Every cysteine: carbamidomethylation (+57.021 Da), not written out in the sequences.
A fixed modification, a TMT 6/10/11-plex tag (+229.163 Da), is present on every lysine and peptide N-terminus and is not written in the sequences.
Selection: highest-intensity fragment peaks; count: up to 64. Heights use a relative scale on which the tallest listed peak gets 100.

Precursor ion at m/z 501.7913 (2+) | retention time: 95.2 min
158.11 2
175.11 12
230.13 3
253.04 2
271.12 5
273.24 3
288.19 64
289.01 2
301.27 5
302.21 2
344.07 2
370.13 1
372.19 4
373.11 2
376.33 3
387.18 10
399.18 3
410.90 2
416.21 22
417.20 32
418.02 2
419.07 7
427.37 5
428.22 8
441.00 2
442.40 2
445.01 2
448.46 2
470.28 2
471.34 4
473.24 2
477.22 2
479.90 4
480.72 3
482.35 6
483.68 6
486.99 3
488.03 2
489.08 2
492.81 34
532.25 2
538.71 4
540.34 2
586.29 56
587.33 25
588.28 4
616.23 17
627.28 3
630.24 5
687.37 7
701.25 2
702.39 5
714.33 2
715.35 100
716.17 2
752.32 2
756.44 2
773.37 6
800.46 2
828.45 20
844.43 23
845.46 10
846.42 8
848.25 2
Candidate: ADAEVLR (fair, 75%)
Measured neutral mass: 1001.568 Da
Matched peaks:
y1: 175.11
y2-NH3: 271.12
a1: 273.24
y2: 288.19
b1: 301.27
y3: 387.18
b2: 416.21
prec-H2O++: 492.81
y5: 587.33
b4: 616.23
a5: 687.37
y6: 702.39
b5: 715.35
b5 iso1: 716.17
b6: 828.45

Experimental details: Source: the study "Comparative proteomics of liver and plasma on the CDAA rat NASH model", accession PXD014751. Sample organism: Rattus norvegicus. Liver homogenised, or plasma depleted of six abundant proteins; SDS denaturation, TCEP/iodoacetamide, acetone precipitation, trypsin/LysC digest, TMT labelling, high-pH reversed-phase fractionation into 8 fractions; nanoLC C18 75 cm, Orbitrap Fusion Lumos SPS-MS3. Sample details: strain: Han Wistar (RjHan:WI); time: 12 weeks on diet; diet: CDAA and CSAA animals mixed in one TMT plex. Enzyme: trypsin. The instrument in this experiment was Orbitrap Fusion Lumos; ions were fragmented by CID. Fragment tolerance: 0.5 m/z.